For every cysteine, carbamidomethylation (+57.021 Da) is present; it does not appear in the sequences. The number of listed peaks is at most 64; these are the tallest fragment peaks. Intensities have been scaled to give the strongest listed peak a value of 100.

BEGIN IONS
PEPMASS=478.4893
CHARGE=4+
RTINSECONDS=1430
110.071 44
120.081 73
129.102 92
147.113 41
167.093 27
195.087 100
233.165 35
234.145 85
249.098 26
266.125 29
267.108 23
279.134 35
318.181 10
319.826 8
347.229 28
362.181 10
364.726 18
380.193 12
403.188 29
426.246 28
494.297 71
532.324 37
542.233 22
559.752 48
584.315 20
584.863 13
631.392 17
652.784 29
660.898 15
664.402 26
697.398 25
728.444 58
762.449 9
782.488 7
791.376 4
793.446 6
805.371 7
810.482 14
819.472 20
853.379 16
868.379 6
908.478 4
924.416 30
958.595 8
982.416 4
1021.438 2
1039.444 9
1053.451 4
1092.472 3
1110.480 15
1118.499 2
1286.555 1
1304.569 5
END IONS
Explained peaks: 195.087 is b2, 129.102 is y1-H2O, 234.145 is y2, 120.081 is imm(F), 494.297 is y4, 559.752 is b11++, 110.071 is imm(H), 147.113 is y1, 266.125 is b3, 652.784 is b13++, 403.188 is b8++, 347.229 is y3, 167.093 is a2, 664.402 is y6, 318.181 is int GIF, 805.371 is b8, 793.446 is y7, 1304.569 is b13, 908.478 is y8, 1118.499 is b11, 1286.555 is b13-H2O
Assignment: GHAGNPRDPTDEGIFISK
Probability: 0.99
Modifications: none
Formula: C82H127N25O28
Calculated mass: 1909.9282 Da
Error: -0.1 ppm
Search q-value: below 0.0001
Protein match: Protein scribble homolog (SCRIB, Q14160)
Taxon: Homo sapiens
Residues whose order the peaks leave open: G1-H2, G4-D8, P9-T10

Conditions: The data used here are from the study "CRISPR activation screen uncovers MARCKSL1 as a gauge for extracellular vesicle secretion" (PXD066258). The sample under study is from Homo sapiens. Digestion enzyme: trypsin. How were the ions fragmented? By HCD.